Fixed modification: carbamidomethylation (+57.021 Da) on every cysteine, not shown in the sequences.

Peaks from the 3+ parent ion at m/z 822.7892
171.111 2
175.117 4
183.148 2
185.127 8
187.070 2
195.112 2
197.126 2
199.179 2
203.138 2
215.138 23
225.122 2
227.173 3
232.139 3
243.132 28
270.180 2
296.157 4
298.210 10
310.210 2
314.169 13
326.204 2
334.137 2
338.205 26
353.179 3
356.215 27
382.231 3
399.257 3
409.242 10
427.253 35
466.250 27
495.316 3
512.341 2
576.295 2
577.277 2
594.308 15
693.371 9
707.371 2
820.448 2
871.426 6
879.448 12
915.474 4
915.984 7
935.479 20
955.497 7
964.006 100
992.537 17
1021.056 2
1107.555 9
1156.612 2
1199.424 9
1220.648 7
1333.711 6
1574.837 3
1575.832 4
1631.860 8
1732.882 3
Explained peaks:
| m/z | ion |
|---|---|
| 175.12 | y1 |
| 232.14 | y2 |
| 466.25 | y4 |
| 594.31 | y5 |
| 693.37 | y6 |
| 879.45 | y7 |
| 992.54 | y8 |
| 1107.56 | y9 |
| 1220.65 | y10 |
| 1333.71 | y11 |
| 1574.84 | y14 |
| 1631.86 | y15 |
| 1732.88 | y16 |
| 915.47 | y17++ |
| 964.01 | y18++ |
| 243.13 | b2 |
| 356.22 | b3 |
| 427.25 | b4 |
| 577.28 | y5-NH3 |
| 955.50 | y18-NH3++ |
| 225.12 | b2-H2O |
| 338.21 | b3-H2O |
| 409.24 | b4-H2O |
| 215.14 | a2 |
| 399.26 | a4 |
| 185.13 | int. LA |
| 195.11 | int. PP |
| 199.18 | int. IL-CO |
| 227.17 | int. IL |
| 296.16 | int. PPT |
| 298.21 | int. ILA |
| 353.18 | int. PPTG |
| 915.98 | y17++ 13C |
| 1575.83 | y14 13C |
ID: EILALPPTGPGSLLDLWVQPHGR - firm, 99%
Modified residues: none
Formula: C114H180N30O31
Calculated monoisotopic mass: 2465.3431 Da
Bond coverage: 18 of 22
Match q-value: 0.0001
Order not fixed by the main ion series: E1-I2, P10-S12, P20-H21

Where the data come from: Peptides were generated by digestion with trypsin.